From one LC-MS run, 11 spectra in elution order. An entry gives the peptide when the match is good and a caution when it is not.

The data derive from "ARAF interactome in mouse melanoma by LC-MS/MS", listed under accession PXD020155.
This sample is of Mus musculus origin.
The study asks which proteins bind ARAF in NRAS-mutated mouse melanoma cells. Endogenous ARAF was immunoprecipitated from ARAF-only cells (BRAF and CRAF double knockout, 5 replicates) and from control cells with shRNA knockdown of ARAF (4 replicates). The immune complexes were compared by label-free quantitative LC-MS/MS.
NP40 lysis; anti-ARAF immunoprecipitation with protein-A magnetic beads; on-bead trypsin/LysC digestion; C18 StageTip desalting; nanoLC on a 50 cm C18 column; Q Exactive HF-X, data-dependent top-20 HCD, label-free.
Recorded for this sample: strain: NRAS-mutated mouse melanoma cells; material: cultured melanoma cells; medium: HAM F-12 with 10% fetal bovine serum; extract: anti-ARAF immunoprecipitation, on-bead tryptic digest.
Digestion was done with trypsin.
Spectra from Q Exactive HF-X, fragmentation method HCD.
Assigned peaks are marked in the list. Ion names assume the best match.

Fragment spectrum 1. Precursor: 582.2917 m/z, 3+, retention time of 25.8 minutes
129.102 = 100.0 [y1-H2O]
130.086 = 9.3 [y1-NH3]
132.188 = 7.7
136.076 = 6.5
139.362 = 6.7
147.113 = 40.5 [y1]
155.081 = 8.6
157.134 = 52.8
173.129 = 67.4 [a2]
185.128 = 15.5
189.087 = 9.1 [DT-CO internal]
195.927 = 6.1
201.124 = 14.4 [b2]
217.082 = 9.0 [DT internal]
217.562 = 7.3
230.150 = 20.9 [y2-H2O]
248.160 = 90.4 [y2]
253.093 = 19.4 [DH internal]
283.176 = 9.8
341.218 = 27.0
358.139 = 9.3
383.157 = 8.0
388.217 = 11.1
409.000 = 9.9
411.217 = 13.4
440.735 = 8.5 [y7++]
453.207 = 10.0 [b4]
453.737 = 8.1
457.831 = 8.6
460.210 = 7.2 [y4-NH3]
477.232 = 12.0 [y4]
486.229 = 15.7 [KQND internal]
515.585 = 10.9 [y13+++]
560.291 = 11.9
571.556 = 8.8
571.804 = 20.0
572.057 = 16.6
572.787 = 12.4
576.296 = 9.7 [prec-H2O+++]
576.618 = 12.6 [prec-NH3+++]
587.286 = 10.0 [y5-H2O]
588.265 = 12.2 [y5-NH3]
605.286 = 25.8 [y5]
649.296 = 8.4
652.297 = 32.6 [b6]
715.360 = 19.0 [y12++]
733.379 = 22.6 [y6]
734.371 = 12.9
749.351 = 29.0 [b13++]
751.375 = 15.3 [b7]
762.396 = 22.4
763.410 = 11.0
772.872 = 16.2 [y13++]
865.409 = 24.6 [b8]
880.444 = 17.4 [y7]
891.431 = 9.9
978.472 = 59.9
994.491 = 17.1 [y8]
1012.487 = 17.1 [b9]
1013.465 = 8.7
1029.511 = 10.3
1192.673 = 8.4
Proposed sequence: SLDHQAVNFKQNDTK (prob. 0.50); SLDHQGINFKQNDTK (prob. 0.50)

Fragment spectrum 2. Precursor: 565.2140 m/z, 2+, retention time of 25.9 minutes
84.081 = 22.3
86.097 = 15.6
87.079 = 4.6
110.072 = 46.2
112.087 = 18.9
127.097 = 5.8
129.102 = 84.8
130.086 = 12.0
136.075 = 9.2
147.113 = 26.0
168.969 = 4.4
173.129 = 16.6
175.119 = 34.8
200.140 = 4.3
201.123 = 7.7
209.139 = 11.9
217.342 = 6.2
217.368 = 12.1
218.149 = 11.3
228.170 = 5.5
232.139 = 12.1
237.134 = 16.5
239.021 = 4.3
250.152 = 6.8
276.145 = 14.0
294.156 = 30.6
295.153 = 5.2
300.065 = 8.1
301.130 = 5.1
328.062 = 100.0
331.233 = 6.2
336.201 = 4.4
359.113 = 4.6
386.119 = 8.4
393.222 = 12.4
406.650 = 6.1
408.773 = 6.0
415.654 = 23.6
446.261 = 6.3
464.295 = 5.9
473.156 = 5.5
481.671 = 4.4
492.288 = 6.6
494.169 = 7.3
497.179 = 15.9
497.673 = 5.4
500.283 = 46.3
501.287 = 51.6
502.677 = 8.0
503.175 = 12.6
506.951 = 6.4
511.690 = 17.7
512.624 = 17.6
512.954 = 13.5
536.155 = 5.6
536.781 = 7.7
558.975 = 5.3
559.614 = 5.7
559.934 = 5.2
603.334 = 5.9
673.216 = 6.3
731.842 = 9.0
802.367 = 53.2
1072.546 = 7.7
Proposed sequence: none found

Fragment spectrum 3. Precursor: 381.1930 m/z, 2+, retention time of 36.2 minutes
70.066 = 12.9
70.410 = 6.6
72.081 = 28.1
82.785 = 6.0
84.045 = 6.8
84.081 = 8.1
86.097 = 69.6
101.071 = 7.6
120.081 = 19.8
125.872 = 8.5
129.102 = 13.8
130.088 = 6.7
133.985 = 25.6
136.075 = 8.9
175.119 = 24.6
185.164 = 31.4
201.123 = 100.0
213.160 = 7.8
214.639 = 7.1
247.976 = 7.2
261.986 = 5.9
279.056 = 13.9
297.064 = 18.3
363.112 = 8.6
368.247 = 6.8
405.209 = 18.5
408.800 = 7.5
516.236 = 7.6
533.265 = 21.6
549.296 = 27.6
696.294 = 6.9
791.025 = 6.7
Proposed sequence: no peptide assigned

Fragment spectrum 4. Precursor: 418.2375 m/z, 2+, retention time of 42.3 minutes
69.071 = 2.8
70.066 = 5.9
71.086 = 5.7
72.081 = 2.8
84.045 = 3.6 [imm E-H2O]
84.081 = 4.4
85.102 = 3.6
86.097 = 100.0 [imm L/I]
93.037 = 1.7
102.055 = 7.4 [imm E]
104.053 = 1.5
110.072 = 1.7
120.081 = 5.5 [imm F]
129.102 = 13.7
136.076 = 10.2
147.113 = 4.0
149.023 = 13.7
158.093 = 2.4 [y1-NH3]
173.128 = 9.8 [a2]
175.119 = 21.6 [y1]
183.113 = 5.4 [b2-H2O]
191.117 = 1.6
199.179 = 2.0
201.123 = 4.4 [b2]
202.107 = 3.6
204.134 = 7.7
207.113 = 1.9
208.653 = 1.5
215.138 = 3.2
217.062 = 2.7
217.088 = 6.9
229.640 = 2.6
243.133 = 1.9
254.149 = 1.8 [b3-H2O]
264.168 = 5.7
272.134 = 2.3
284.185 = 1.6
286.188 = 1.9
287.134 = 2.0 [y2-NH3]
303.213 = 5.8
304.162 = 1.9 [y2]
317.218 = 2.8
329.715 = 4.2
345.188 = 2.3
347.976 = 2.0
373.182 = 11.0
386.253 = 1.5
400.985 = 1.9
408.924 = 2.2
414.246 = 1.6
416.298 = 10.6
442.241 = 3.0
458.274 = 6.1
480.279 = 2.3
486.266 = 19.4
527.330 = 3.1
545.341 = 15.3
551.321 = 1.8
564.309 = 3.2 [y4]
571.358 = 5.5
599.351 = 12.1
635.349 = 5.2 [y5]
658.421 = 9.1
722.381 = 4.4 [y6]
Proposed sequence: ISAFIER (prob. 0.80)

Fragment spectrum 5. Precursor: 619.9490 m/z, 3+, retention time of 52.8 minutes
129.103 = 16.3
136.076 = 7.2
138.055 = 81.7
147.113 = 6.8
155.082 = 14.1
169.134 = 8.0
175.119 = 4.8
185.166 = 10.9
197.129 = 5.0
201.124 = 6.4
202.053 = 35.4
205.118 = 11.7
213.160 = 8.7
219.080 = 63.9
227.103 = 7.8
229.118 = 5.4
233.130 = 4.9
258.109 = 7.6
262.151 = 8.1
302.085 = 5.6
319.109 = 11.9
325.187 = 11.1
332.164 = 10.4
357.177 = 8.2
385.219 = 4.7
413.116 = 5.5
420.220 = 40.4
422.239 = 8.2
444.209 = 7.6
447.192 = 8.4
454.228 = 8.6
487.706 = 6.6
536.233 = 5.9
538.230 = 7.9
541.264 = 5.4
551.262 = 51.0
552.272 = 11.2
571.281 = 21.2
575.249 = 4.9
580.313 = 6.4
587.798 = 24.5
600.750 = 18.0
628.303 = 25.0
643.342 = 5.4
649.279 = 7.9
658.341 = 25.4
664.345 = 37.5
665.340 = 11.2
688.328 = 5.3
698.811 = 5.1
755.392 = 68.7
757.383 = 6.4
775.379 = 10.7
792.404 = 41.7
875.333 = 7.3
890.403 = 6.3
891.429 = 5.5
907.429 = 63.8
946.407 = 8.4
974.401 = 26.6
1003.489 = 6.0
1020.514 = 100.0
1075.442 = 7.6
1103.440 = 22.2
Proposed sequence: no peptide assigned
Seems to contain ions of: AM(+15.99)LDQLMGTSR/2 at m/z 619.80, with 175.119 -> y1, 219.080 -> b2, 262.151 -> y2, 332.164 -> b3, 420.220 -> y4, 447.192 -> b4, 551.262 -> y5, 575.249 -> b5, 664.345 -> y6, 792.404 -> y7, 907.429 -> y8, 1020.514 -> y9

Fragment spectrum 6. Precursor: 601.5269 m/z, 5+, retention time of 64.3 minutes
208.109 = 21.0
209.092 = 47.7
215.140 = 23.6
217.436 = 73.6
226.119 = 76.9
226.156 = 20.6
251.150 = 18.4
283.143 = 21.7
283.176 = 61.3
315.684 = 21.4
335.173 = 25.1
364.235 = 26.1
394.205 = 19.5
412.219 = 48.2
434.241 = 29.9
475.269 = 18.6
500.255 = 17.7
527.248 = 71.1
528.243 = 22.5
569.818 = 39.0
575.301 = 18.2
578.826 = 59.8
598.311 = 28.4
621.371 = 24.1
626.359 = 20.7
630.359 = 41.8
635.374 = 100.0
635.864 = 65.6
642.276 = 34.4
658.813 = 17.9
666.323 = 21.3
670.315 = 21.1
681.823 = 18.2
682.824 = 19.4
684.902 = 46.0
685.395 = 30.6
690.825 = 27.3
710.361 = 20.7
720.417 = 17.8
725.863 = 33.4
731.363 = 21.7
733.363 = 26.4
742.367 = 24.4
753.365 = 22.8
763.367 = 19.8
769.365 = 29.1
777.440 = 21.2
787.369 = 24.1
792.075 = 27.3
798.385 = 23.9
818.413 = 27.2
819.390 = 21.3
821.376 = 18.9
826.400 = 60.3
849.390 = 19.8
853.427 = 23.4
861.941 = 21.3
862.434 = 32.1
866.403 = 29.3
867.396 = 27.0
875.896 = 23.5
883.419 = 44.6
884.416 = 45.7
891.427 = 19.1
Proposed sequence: unidentified

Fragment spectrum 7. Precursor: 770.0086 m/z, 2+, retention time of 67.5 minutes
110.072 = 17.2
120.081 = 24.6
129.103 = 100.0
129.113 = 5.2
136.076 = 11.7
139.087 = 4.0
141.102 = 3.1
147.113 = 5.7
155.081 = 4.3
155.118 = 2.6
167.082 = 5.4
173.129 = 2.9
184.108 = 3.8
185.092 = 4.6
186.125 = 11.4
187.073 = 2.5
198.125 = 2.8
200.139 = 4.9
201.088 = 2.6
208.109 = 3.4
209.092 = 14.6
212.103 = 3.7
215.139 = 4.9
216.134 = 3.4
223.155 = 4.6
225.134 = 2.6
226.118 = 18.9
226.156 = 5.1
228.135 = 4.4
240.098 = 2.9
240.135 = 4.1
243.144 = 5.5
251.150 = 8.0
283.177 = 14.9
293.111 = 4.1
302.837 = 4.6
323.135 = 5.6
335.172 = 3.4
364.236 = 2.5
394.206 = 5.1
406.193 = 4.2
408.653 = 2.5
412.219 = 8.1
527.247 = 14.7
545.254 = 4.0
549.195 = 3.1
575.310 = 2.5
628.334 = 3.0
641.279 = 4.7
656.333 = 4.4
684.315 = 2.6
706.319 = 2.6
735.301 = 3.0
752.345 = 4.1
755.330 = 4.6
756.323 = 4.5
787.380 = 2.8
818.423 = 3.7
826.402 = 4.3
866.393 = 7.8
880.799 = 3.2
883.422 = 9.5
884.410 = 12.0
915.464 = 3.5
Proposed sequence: no reliable match

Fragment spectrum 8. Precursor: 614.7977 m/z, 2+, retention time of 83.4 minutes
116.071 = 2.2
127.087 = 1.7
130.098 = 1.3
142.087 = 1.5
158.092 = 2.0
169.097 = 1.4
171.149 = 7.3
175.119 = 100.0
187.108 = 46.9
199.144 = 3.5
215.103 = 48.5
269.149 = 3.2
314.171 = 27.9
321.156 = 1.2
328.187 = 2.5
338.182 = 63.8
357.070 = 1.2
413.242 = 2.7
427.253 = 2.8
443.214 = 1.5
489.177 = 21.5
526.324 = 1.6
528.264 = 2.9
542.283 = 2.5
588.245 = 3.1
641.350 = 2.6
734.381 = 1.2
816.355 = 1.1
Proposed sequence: unidentified

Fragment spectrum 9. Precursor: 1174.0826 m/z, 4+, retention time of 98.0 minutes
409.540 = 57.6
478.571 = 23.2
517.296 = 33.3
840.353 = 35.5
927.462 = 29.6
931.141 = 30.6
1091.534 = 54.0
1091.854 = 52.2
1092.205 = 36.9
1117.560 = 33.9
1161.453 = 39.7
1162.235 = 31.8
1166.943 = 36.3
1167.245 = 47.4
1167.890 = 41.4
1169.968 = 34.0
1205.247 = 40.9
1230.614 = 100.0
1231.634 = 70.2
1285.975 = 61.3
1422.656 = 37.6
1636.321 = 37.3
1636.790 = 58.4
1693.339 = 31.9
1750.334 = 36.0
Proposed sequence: none found

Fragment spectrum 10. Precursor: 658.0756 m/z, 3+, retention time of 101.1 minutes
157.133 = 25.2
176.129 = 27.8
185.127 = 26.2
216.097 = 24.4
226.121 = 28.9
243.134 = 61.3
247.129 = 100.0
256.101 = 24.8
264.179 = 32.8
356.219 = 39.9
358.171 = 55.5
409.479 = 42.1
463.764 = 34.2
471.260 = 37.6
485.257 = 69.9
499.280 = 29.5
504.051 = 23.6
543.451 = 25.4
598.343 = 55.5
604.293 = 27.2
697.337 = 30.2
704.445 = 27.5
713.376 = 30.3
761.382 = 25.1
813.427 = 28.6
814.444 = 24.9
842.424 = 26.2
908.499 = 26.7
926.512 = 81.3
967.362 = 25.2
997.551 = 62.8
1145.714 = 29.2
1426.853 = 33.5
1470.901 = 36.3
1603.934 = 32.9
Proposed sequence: unknown

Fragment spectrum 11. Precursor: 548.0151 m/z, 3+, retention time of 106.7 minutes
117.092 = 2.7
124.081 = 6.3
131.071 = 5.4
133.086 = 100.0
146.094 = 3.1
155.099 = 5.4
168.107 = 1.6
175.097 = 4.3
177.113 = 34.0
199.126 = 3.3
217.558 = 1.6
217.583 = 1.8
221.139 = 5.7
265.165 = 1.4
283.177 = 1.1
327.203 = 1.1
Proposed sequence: unassigned